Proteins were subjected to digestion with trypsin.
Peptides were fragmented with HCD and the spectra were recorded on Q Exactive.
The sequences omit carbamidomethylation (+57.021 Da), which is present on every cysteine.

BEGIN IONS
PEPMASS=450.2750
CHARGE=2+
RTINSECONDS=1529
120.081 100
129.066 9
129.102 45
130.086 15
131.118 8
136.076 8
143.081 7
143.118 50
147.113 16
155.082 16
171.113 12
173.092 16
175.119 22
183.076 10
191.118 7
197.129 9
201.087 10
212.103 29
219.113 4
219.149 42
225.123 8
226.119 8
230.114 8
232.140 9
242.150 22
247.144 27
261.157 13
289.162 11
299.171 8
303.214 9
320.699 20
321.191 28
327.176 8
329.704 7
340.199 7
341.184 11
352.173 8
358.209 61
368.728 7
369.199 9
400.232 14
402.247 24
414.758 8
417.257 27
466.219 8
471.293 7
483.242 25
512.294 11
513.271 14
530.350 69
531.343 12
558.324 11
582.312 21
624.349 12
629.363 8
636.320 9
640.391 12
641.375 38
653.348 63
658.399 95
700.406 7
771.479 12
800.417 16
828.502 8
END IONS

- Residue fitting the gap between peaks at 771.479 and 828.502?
  A difference of 57.023 is observed; it matches glycine (G), residue mass 57.021.

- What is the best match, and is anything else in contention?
  AGIQLNRK
Posterior probability: 99%

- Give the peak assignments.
  129.07 [b2+] | 129.10 [y1-H2O+] | 130.09 [y1-NH3+] | 147.11 [y1+] | 242.15 [b3+] | 299.17 [GIQ internal] | 303.21 [y2+] | 321.19 [y5-NH3++] | 329.70 [y5++] | 400.23 [y3-NH3+] | 414.76 [y7++] | 417.26 [y3+] | 512.29 [QLNR internal] | 641.38 [y5-NH3+] | 658.40 [y5+] | 771.48 [y6+] | 828.50 [y7+]
Further peaks fit a co-eluting peptide: EAAASLPNK, 2+, precursor 450.74. Ions: 201.09 [b2+] | 261.16 [y2+] | 358.21 [y3+] | 471.29 [y4+] | 558.32 [y5+] | 629.36 [y6+]